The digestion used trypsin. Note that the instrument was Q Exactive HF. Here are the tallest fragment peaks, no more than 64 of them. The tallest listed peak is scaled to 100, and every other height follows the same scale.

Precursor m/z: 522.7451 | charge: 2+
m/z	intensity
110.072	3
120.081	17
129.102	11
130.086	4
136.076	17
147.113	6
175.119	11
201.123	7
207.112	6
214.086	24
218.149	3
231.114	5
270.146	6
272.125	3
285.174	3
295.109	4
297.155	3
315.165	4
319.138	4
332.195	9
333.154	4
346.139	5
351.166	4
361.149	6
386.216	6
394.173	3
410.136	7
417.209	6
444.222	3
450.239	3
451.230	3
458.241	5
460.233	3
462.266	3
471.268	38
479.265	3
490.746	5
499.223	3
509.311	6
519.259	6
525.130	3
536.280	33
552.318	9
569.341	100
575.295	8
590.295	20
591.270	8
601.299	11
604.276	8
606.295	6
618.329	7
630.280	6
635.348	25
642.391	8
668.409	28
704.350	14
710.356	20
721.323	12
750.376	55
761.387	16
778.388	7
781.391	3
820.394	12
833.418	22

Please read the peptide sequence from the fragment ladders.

Precursor m/z = 522.7451, charge = 2+, neutral mass = 1043.476 Da.

y ladder, starting at 19.018 for water plus a proton, read from the C-terminus:
y1 147.113: +128.095 = K
y2 218.149: +71.036 = A
y3 332.195: +114.046 = N
y4 479.265: +147.070 = F
y5 536.280: +57.015 = G
y6 635.348: +99.068 = V
y7 750.376: +115.028 = D
From the end of the y ladder to the whole peptide (MH+): 294.11 = a gap (could be F + M(+15.99), or M + Y, in either order)

b-ion series, N-terminus onward, starting at 1.007 (a proton):
b2 295.109: +294.102 = a gap (could be F + M(+15.99), or M + Y, in either order)
b3 410.136: +115.027 = D

These steps get as far as <gap 294.102>DVGFNAK, leaving the gaps open.

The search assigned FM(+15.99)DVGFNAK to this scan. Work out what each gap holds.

294.102 = FM(+15.99) (calculated 294.104)
The whole peptide comes to 1043.475 Da, against 1043.476 measured.

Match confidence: firm, 99%
Assignments: 120.081 -> immonium F, 129.102 -> y1-H2O, 130.086 -> y1-NH3, 147.113 -> y1, 201.123 -> y2-NH3, 218.149 -> y2, 231.114 -> b2-CH4SO, 272.125 -> int DVG, 295.109 -> b2, 315.165 -> y3-NH3, 319.138 -> int GFN, 332.195 -> y3, 333.154 -> int FNA, 346.139 -> b3-CH4SO, 410.136 -> b3, 479.265 -> y4, 490.746 -> precursor-CH4SO^2, 519.259 -> y5-NH3, 536.280 -> y5, 618.329 -> y6-NH3, 635.348 -> y6, 750.376 -> y7, 833.418 -> y8-CH4SO